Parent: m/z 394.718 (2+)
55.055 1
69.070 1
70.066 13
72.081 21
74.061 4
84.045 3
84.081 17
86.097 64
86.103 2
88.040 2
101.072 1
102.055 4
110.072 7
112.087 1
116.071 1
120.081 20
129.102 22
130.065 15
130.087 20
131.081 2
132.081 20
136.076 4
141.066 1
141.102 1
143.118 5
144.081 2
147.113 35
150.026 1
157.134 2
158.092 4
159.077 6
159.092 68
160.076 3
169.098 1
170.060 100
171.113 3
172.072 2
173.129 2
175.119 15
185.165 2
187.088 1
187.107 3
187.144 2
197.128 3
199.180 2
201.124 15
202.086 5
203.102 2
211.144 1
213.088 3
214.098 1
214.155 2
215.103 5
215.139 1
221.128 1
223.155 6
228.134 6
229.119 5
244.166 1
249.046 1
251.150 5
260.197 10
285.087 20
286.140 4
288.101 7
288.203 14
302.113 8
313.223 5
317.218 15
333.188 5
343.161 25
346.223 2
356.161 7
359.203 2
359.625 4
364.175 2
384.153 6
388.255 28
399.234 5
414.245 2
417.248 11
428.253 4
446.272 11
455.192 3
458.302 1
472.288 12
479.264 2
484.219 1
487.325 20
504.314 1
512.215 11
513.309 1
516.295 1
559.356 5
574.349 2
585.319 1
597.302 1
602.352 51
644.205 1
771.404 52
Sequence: WDVAGIK
How sure: near certain, 99%
PTMs: none | Calculated mass: 787.4228 Da | Explained intensity: 45% | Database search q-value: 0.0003 | Protein's organism: Sordaria macrospora | Precursor neutral mass: 787.421 Da | Residues whose order the peaks leave open: none
Fragment matches: 159.09 = W immonium | 86.10 = L/I immonium | 602.35 = y6 | 147.11 = y1 | 388.26 = y4 | 343.16 = int(DVAG) | 129.10 = y1-H2O | 72.08 = V immonium | 487.33 = y5 | 130.09 = y1-NH3 | 84.08 = K-NH3 immonium | 317.22 = y3 | 260.20 = y2 | 302.11 = b2 | 228.13 = int(VAG) | 286.14 = int(DVA) | 88.04 = D immonium | 244.17 = y5^2 | 585.32 = y6-NH3

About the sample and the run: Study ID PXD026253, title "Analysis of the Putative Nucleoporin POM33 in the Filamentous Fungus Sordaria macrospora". The sample analysed here came from Sordaria macrospora. The sample: material: mycelium; medium: biomalt maize medium (BMM), liquid; time: 3 days growth; extract: anti-TagRFP-T pulldown, in-gel tryptic digest. Proteins were digested with trypsin. MS instrument: Q Exactive HF. Charge deconvolution was applied to those fragments whose charge was readable.